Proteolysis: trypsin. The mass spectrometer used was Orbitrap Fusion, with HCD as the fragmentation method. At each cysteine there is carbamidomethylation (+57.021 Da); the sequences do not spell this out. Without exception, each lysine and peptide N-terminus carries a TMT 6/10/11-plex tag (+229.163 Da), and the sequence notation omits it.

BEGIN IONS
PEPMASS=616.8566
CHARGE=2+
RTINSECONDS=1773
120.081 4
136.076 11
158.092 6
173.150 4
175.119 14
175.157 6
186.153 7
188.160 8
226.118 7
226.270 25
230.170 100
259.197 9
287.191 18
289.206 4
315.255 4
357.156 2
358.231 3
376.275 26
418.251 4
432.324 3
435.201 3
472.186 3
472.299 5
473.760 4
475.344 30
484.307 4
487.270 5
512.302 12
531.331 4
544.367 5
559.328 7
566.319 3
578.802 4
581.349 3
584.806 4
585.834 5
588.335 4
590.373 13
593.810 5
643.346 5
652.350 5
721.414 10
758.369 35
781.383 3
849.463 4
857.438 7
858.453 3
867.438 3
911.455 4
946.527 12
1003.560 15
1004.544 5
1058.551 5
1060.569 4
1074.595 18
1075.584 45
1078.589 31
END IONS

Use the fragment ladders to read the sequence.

For the precursor at m/z 616.8566 in charge state 2+, the neutral mass is 1231.699 Da.

y series, C-terminal end first, starting from the mass of water plus a proton (19.018):
y1 376.275: +357.257 = K(+229.16)
y2 475.344: +99.069 = V
y3 590.373: +115.029 = D
y4 721.414: +131.041 = M
y5 849.463: +128.049 = Q
y6 946.527: +97.064 = P
Last y -> MH+ (whole peptide): 286.18 = G with the terminal +229.16

b ions, from the N-terminus, starting at a proton (1.007):
b1 287.191: +286.184 = G with the terminal +229.16
b3 512.302: +225.111 = perhaps P + Q (order unknown)
b4 643.346: +131.044 = M
b5 758.369: +115.023 = D
b6 857.438: +99.069 = V
What remains between the final b ion and the whole peptide (MH+, less water)? 357.26 = K(+229.16)

The matched peptide reads GPQMDVK and has a calculated mass of 1231.700 Da.

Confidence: near certain, 99%
Peak assignments:
230.170	intact tag
259.197	a1+
287.191	b1+
357.156	internal PQM
376.275	y1+
472.186	internal PQMD
473.760	y6++
475.344	y2+
484.307	a3+
512.302	b3+
590.373	y3+
643.346	b4+
721.414	y4+
758.369	b5+
849.463	y5+
857.438	b6+
946.527	y6+